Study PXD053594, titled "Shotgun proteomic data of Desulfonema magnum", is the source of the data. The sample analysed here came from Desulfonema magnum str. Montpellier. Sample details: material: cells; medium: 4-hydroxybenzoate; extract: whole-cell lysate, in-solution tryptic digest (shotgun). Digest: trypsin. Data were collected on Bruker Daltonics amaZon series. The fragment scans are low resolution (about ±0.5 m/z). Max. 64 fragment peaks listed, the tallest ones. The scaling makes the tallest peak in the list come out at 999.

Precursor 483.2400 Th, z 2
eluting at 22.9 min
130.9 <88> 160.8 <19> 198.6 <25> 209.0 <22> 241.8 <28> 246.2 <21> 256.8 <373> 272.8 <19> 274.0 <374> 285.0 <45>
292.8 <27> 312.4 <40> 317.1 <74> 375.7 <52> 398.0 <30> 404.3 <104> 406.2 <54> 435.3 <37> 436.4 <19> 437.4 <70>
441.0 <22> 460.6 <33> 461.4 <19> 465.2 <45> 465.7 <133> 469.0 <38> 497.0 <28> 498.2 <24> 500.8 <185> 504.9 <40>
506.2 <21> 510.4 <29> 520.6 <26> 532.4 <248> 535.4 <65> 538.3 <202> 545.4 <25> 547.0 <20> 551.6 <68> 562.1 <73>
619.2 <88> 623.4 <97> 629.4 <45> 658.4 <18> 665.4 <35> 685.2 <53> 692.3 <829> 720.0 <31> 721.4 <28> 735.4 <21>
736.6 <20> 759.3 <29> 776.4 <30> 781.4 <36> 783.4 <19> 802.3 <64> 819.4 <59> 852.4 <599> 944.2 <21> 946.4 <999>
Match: IC[Carbamidomethyl]C[Carbamidomethyl]QSAVK
Confidence in the match: 0.99
Competing matches: none
PTMs: carbamidomethylation on C2 and carbamidomethylation on C3 | Chemical formula: C38H68N12O13S2 | Theoretical neutral mass: 964.4470 Da | Explained intensity: 40% | Backbone bonds with an ion: 6 of 7 | Order not shown by the fragments: A6-V7
Marked peaks:
mz,ion
274.0,b2
317.1,y3
404.3,y4
406.2,a3
532.4,y5
692.3,y6
802.3,b7-NH3
819.4,b7
852.4,y7